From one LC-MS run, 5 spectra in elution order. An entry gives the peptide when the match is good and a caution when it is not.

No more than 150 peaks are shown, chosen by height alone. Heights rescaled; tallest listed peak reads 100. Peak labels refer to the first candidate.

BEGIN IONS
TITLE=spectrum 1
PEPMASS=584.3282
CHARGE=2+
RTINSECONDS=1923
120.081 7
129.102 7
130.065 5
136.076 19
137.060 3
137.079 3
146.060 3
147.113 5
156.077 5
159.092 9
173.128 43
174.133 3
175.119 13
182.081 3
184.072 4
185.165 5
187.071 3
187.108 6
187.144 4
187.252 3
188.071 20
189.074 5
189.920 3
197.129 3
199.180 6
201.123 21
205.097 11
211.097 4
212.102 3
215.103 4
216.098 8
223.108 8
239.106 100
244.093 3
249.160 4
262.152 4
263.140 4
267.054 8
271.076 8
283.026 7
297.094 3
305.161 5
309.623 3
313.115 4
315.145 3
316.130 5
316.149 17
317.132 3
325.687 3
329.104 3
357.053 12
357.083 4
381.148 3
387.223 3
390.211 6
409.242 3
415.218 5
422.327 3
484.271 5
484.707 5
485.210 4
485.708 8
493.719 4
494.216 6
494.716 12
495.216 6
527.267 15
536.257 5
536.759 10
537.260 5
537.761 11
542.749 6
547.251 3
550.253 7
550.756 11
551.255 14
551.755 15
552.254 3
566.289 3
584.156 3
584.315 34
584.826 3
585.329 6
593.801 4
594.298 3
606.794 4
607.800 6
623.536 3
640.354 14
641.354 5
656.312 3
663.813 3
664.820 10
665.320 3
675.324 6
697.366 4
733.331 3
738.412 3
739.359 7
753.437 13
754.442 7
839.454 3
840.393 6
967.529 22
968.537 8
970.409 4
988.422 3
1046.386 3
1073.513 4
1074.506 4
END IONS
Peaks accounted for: [(175.12, "y1"), (262.15, "y2"), (390.21, "y3"), (527.27, "y4"), (640.35, "y5"), (753.44, "y6"), (967.53, "y8"), (484.27, "y8^2"), (201.12, "b2"), (316.15, "b3"), (415.22, "b4"), (173.13, "a2"), (387.22, "a4"), (174.13, "a2 iso1"), (641.35, "y5 iso1"), (754.44, "y6 iso1"), (968.54, "y8 iso1")]
Likeliest peptide: SIDVLLHQSR - 0.99
Modifications: none; Matched intensity: 24%

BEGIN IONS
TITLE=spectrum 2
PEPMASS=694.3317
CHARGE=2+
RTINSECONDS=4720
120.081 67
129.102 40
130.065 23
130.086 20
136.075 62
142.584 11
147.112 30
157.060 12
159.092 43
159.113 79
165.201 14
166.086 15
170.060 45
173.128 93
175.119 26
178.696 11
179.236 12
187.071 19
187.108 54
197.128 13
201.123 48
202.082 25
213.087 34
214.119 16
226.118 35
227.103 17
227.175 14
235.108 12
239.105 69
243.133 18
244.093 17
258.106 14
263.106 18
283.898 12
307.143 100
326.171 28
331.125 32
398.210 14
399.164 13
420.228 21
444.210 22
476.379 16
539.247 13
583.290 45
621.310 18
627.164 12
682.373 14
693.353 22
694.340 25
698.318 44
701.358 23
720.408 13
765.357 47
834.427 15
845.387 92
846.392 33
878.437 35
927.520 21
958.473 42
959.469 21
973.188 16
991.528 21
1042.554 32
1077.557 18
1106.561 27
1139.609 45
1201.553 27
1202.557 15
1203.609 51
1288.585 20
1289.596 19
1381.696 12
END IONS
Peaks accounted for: [(147.11, "y1"), (307.14, "y2"), (420.23, "y3"), (583.29, "y4"), (698.32, "y5"), (845.39, "y6"), (958.47, "y7"), (1201.55, "y10"), (1288.59, "y11"), (187.11, "b2"), (129.10, "y1-H2O"), (130.09, "y1-NH3"), (226.12, "b3-H2O"), (159.11, "a2"), (202.08, "internal SGG"), (244.09, "internal GGE"), (331.13, "internal SGGE"), (539.25, "internal LFDY"), (120.08, "imm F"), (136.08, "imm Y"), (846.39, "y6 iso1"), (959.47, "y7 iso1"), (1202.56, "y10 iso1"), (1289.60, "y11 iso1")]
Likeliest peptide: VSGGELFDYIC[+57.0215]K - 0.99
Modifications: carbamidomethylation on C11; Matched intensity: 45%

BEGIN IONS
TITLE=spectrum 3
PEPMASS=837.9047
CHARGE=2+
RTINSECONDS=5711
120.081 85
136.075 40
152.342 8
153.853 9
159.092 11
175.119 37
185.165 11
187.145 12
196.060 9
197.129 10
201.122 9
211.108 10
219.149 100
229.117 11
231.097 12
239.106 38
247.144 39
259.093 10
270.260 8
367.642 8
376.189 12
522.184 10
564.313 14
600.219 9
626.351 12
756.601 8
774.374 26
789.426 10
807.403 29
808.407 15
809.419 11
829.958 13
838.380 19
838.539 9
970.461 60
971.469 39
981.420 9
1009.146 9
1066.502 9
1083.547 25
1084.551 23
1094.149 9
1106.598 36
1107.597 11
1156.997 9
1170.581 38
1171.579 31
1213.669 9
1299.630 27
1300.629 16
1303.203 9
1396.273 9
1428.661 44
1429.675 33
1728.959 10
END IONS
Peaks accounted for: [(175.12, "y1"), (564.31, "y4"), (807.40, "y6"), (970.46, "y7"), (1083.55, "y8"), (1170.58, "y9"), (1299.63, "y10"), (1428.66, "y11"), (247.14, "b2"), (376.19, "b3"), (219.15, "a2"), (201.12, "internal SI"), (211.11, "internal VE-H2O"), (229.12, "internal VE"), (231.10, "internal EE-CO"), (259.09, "internal EE"), (120.08, "imm F"), (136.08, "imm Y"), (808.41, "y6 iso1"), (971.47, "y7 iso1"), (1084.55, "y8 iso1"), (1171.58, "y9 iso1"), (1300.63, "y10 iso1"), (1429.68, "y11 iso1")]
Likeliest peptide: FVEESIYNEFLER - 0.99
Modifications: none; Matched intensity: 67%

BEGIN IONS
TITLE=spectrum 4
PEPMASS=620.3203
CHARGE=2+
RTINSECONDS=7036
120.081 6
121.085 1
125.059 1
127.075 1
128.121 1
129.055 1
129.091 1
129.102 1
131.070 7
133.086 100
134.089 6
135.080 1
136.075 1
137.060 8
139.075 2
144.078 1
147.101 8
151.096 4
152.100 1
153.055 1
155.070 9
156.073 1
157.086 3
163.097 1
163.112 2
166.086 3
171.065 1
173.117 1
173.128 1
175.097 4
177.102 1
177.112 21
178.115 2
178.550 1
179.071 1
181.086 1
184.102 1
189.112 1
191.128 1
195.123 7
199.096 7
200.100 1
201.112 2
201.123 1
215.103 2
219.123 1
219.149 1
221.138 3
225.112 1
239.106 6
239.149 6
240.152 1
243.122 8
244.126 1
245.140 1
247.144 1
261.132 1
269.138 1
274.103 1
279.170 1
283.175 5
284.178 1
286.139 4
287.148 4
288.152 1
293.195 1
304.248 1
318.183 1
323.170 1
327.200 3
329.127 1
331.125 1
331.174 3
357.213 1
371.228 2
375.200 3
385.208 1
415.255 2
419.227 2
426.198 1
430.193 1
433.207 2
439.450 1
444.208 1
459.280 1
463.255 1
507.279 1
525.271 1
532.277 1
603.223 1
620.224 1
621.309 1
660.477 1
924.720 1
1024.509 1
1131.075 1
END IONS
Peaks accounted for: [(166.09, "y1"), (279.17, "y2"), (215.10, "b2"), (286.14, "b3"), (385.21, "b4"), (532.28, "b5"), (433.21, "y4-H2O"), (357.21, "a4"), (120.08, "imm F"), (121.09, "imm F iso1")]
Likeliest peptide: VDAVFVGTGDLF - 0.55 or something else - 0.45

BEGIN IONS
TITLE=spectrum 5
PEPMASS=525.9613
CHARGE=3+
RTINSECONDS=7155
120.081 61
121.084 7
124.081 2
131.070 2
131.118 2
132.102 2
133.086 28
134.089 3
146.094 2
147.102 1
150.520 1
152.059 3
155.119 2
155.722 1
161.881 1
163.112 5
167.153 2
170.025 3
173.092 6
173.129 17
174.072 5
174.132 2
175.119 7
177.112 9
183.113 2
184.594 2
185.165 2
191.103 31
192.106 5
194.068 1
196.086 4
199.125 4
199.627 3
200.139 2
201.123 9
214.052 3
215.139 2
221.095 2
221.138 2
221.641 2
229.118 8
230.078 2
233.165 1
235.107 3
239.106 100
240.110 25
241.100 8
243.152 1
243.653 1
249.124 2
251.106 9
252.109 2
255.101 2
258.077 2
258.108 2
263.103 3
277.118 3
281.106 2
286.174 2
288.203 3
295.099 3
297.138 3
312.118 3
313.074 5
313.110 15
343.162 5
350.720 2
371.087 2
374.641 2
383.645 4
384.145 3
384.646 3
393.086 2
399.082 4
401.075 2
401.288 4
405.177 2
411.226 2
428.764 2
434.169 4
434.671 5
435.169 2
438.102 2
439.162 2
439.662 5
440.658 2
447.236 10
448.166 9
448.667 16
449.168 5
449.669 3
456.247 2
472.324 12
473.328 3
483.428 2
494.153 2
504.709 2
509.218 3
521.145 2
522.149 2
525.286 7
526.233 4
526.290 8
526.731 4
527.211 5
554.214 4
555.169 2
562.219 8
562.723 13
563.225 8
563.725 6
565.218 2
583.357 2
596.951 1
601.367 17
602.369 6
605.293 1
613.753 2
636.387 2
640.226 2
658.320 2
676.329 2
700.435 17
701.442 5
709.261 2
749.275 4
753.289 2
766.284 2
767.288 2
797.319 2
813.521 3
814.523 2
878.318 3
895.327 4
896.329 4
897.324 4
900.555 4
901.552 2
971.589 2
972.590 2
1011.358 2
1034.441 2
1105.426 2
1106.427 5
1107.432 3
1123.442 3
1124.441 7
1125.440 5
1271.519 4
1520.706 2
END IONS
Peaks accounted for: [(175.12, "y1"), (288.20, "y2"), (401.29, "y3"), (472.32, "y4"), (601.37, "y5"), (700.44, "y6"), (350.72, "y6^2"), (813.52, "y7"), (900.56, "y8"), (971.59, "y9"), (201.12, "b2"), (605.29, "b5"), (676.33, "b6"), (583.36, "y5-H2O"), (183.11, "b2-H2O"), (658.32, "b6-H2O"), (173.13, "a2"), (405.18, "internal FEQ"), (120.08, "imm F"), (121.08, "imm F iso1"), (174.13, "a2 iso1"), (473.33, "y4 iso1"), (602.37, "y5 iso1"), (701.44, "y6 iso1"), (814.52, "y7 iso1"), (901.55, "y8 iso1"), (972.59, "y9 iso1")]
Likeliest peptide: SIFEQASIVEALLR - 0.99
Modifications: none; Matched intensity: 25%

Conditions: Source organism: Homo sapiens. Study of adaptive kinome responses to the farnesyltransferase inhibitor tipifarnib in an HRAS Q61K mutant fusion-negative rhabdomyosarcoma cell line. Cells were exposed to 100 nM tipifarnib for 24 or 48 hours, and active kinases were captured by multiplexed kinase inhibitor beads for LC-MS profiling. Cell lysates (1 mg protein) enriched on multiplexed kinase inhibitor beads, eluted, reduced/alkylated, trypsin digested, C18 desalted; 120-min nanoLC gradient on 25 cm EASY-Spray C18, Orbitrap Exploris 480 DDA HCD. Recorded for this sample: strain: SMS-CTR; material: rhabdomyosarcoma cell line; genotype: HRAS Q61K mutant; extract: multiplexed kinase inhibitor bead enrichment. Digestion of the proteins employed trypsin. Fragmentation mode: HCD.